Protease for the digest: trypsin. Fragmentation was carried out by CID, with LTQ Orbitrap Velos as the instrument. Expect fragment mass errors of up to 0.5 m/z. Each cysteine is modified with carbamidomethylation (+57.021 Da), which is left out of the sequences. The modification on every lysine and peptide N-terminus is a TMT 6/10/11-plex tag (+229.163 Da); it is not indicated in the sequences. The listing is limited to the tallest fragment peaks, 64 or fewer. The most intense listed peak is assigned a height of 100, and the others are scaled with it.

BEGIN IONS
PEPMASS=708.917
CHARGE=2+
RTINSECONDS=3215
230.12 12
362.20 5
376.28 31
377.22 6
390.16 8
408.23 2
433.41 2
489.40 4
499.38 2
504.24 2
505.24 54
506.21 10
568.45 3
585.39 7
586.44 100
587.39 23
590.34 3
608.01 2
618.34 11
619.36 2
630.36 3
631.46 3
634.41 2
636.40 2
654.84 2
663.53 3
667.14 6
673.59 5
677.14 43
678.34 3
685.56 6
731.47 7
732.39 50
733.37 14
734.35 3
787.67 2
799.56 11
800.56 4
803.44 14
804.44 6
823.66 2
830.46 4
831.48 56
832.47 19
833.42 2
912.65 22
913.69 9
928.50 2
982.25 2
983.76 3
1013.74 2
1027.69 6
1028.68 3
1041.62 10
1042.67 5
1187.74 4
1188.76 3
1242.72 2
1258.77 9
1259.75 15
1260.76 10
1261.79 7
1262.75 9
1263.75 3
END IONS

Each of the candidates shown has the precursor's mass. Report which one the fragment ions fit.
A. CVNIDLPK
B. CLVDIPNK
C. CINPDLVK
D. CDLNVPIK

The answer is D.

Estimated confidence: 0.99
Labelled peaks: y3 = 586.44, b5 = 831.48, b2 = 505.24, b4 = 732.39, y1 = 376.28, y3 M+1 = 587.39, y6 = 912.65, b5 M+1 = 832.47, a5 = 803.44, b4 M+1 = 733.37, b3 = 618.34, y5 = 799.56, b2 M+1 = 506.21, b7 = 1041.62, y6 M+1 = 913.69, b1 = 390.16, y4 = 685.56, y1 M+1 = 377.22, y7 = 1027.69, b7 M+1 = 1042.67, a1 = 362.20, y2 = 489.40, y5 M+1 = 800.56, y3-H2O = 568.45, a3 = 590.34, y7 M+1 = 1028.68, b3 M+1 = 619.36, b6 = 928.50